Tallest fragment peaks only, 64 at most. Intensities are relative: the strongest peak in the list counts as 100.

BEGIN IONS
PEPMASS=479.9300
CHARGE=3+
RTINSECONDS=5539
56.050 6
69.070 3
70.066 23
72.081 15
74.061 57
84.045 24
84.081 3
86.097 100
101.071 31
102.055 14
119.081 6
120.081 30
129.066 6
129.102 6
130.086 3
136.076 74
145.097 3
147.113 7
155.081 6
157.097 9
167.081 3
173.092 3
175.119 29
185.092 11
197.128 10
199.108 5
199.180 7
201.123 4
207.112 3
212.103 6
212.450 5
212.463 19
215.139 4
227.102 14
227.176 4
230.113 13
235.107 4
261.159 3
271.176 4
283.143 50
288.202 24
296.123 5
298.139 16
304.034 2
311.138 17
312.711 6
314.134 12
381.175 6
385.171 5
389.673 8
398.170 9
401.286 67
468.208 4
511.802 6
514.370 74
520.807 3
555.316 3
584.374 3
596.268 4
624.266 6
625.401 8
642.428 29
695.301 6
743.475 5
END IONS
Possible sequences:
* YFSPEATQIILR (confidence 99%)
Modified residues: none | Calculated monoisotopic mass: 1436.7664 Da | Matched intensity: 87% | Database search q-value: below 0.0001 | Taxon: Cryptococcus neoformans | Stretches of unproven order: Y1-F2, P4-E5
Peak assignments: 175.12 -> y1 | 288.20 -> y2 | 401.29 -> y3 | 514.37 -> y4 | 642.43 -> y5 | 743.48 -> y6 | 520.81 -> y9^2 | 311.14 -> b2 | 398.17 -> b3 | 624.27 -> b5 | 695.30 -> b6 | 271.18 -> y2-17 | 625.40 -> y5-17 | 511.80 -> y9-18^2 | 555.32 -> y10-18^2 | 283.14 -> a2 | 596.27 -> a5 | 145.10 -> internal-AT-28 | 155.08 -> internal-AT-18 | 157.10 -> internal-SP-28 | 167.08 -> internal-SP-18 | 173.09 -> internal-AT | 185.09 -> internal-SP | 199.11 -> internal-PE-28 | 199.18 -> internal-II-28 | 207.11 -> internal-FS-28 | 212.10 -> internal-TQ-18 | 227.10 -> internal-PE | 227.18 -> internal-II | 230.11 -> internal-TQ | 235.11 -> internal-FS | 296.12 -> internal-SPE-18 | 298.14 -> internal-PEA | 314.13 -> internal-SPE | 385.17 -> internal-SPEA | 70.07 -> immonium P | 74.06 -> immonium T | 84.05 -> immonium E-18 | 86.10 -> immonium L/I | 101.07 -> immonium Q | 102.06 -> immonium E | 120.08 -> immonium F | 136.08 -> immonium Y

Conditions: Sample species: Cryptococcus neoformans VNI. The sample: strain: clinical isolate 2807 (VNI); material: cytoplasmic protein extract of yeast cells; medium: minimal medium. Digestion: trypsin. Source instrument: Q Exactive HF.